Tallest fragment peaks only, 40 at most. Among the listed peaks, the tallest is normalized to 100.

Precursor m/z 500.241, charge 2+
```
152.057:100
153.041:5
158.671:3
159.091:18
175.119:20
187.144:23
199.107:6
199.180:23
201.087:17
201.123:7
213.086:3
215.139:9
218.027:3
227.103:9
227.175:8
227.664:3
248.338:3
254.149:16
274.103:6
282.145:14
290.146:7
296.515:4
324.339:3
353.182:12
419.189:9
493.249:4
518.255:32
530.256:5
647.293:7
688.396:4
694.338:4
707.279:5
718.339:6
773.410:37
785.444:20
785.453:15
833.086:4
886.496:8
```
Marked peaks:
y1 +R 175.119
y2 +D 290.146
y3 +E 419.189
y4 +V 518.255
y5 +E 647.293
y6 +A 718.339
b3 +[Gln->pyro-Glu]-QGI 282.145
b4 +A 353.182
a3 254.149
Best hit: [Gln->pyro-Glu]-QGIAEVEDR 99%
Mods: cyclisation to pyroglutamate on the N-terminus
Chemical formula: C41H66N12O17
Calculated monoisotopic mass: 998.4669 Da
Explained intensity: 25%
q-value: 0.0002
Protein: Kettin homolog (ketn-1, V6CLP5)
Location: 1448-1456
Protein's organism: Caenorhabditis elegans
Residues the ladder does not order: Q1-I3

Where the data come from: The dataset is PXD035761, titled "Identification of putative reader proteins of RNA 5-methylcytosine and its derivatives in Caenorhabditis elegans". Sample origin: Caenorhabditis elegans. Whole-worm lysate pulldown with biotinylated modified RNA baits; TCEP reduction, iodoacetamide alkylation, Lys-C/trypsin digestion, C18 desalting; nano RP-LC (50 cm EASY-Spray C18, 4 h gradient) on Q Exactive, DDA top-15 HCD; MaxQuant, iBAQ. The digestion used trypsin. MS/MS acquired on Q Exactive. Peaks come from MaxQuant's processed lists, in which most multiply charged fragments are given as 1+.